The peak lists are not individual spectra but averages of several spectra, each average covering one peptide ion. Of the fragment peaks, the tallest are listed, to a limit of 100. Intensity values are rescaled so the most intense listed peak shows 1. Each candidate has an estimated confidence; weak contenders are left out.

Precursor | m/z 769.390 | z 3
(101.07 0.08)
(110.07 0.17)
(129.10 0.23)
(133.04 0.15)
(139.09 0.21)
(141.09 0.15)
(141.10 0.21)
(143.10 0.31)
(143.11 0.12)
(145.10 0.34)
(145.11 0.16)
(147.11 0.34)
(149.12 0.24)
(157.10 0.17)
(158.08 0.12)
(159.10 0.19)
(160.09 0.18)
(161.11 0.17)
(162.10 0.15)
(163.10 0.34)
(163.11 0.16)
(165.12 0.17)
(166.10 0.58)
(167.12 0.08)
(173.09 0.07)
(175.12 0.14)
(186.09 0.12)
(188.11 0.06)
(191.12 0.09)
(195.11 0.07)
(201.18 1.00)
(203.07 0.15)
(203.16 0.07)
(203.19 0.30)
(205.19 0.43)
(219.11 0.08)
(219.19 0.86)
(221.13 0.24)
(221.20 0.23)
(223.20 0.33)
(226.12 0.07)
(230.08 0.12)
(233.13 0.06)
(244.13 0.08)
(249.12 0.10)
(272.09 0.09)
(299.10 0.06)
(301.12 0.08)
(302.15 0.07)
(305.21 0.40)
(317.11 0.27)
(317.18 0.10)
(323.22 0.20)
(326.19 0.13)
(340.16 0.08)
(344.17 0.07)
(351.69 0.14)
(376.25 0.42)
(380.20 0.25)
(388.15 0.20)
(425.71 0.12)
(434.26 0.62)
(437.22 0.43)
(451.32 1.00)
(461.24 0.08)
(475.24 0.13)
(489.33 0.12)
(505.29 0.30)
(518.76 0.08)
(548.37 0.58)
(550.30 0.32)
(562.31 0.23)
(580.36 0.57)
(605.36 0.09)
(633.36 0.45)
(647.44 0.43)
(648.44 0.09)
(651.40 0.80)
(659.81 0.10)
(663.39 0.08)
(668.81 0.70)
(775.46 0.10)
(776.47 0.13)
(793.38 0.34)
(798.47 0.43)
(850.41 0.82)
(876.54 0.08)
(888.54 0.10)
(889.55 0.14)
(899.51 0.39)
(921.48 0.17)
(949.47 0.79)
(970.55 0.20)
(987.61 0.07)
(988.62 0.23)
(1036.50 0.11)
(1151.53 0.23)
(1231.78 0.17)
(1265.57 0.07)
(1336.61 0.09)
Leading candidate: (itraq8)-EAGAC(cam)GVSDNAATFAEK(itraq8)
Estimated confidence: 99%
Modifications: an iTRAQ 8-plex tag on the N-terminus, carbamidomethylation on C5 and an iTRAQ 8-plex tag on K17
Monoisotopic mass: 2305.1470 Da
Organism: Escherichia coli
Peak annotations: 451.32 is y1 | 580.36 is y2 | 651.40 is y3 | 798.47 is y4 | 899.51 is y5 | 970.55 is y6 | 434.26 is b1 | 505.29 is b2 | 562.31 is b3 | 633.36 is b4 | 793.38 is b5 | 850.41 is b6 | 949.47 is b7 | 1036.50 is b8 | 1151.53 is b9 | 1265.57 is b10 | 1336.61 is b11 | 605.36 is a4 | 921.48 is a7 | 226.12 is GVS-H2O internal | 244.13 is GVS internal | 299.10 is SDN-H2O internal | 301.12 is DNA internal | 317.11 is SDN internal | 388.15 is SDNA internal | 133.04 is immonium C(cam) | 305.21 is whole tag

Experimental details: Material from Escherichia coli was analysed. Fragmentation technique: HCD.